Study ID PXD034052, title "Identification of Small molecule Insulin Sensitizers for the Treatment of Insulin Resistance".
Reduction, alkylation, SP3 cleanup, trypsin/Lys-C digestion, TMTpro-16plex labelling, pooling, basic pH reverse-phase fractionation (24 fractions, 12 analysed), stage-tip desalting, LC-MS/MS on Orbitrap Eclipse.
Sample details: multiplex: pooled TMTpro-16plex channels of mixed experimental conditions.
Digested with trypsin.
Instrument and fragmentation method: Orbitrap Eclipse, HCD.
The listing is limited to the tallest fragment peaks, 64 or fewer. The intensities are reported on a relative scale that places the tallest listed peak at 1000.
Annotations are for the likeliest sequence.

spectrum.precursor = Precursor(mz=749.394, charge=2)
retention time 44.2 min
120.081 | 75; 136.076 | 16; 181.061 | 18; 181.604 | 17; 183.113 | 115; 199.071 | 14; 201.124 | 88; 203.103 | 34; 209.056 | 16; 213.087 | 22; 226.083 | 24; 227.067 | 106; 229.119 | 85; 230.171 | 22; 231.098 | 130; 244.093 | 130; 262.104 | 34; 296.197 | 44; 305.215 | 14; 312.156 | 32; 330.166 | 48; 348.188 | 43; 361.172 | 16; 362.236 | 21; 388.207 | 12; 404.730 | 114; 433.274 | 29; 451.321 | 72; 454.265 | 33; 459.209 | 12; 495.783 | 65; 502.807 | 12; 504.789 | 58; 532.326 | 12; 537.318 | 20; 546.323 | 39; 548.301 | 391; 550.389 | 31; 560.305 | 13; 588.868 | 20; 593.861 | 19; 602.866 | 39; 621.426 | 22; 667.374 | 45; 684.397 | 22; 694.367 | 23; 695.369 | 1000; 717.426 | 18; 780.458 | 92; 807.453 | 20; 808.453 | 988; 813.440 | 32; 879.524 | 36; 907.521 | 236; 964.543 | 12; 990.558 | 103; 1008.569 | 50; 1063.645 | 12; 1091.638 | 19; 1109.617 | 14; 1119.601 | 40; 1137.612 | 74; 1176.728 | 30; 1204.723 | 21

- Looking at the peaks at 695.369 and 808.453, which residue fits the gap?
  Taking the difference yields 113.084, in agreement with leucine or isoleucine (L/I), residue mass 113.084.

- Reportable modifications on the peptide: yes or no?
  Yes. Modification entry: a TMTpro tag on the N-terminus.

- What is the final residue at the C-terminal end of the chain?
  Asparagine, N.

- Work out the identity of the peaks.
  y2 +EN 262.104, y3 +V 361.172, b1 +[TMTpro]-G 362.236, b2 +A 433.274, b3 +D 548.301, b4 +F 695.369, b5 +L 808.453, b6 +V 907.521, b7 +T 1008.569, b8 +E 1137.612, y2-H2O 244.093, b7-H2O 990.558, b8-H2O 1119.601, a4 667.374, a5 780.458, a6 879.524, a8 1109.617, internal-VT-H2O 183.113, internal-VT 201.124, internal-TE-CO 203.103, internal-TE-H2O 213.087, internal-EV 229.119, internal-TE 231.098, internal-VTE-H2O 312.156, internal-VTE 330.166, internal-TEVE 459.209, F immonium 120.081, cleaved tag 305.215

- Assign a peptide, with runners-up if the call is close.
  1. [TMTpro]-GADFLVTEVEN	99%

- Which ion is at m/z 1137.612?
  The peak at m/z 1137.612 is the ion b8, which here means the first 8 residues (GADFLVTE), charge 1+.

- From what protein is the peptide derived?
  Pyruvate kinase PKM (Pkm, P52480), residues 189 to 199.